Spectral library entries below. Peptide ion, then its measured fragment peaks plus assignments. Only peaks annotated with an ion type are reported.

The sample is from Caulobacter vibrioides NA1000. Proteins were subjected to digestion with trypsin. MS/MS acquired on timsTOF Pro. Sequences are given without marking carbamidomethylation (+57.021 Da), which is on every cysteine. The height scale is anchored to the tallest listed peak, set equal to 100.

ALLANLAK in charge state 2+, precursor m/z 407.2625
629.398(100) "y(6)",
516.315(60) "y(5)",
299.171(35) "int LAN",
455.299(14) "a(5)",
227.174(14) "int LL",
331.236(14) "y(3)",
315.201(13) "y(6)^2",
428.251(9) "y(4)-17",
412.257(9) "int LLAN",
445.268(7) "y(4)",
298.211(6) "b(3)",
742.473(6) "y(7)",
483.292(5) "b(5)",
499.295(3) "y(5)-17",
612.381(3) "y(6)-17"
Assignment confidence: 98%

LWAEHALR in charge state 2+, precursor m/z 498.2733
696.379(100) "y(6)",
882.455(41) "y(7)",
625.341(39) "y(5)",
496.302(20) "y(4)",
433.221(19) "y(7)-17^2",
300.170(15) "b(2)",
272.178(9) "a(2)",
607.328(6) "y(5)-18",
679.343(6) "y(6)-17",
678.368(5) "y(6)-18",
338.147(5) "int AEH",
248.655(4) "y(4)^2",
359.239(4) "y(3)",
865.442(4) "y(7)-17",
271.173(4) "y(2)-17",
348.697(2) "y(6)^2",
608.313(2) "y(5)-17",
322.187(2) "int HAL",
708.345(2) "b(6)"
Assignment confidence: 99%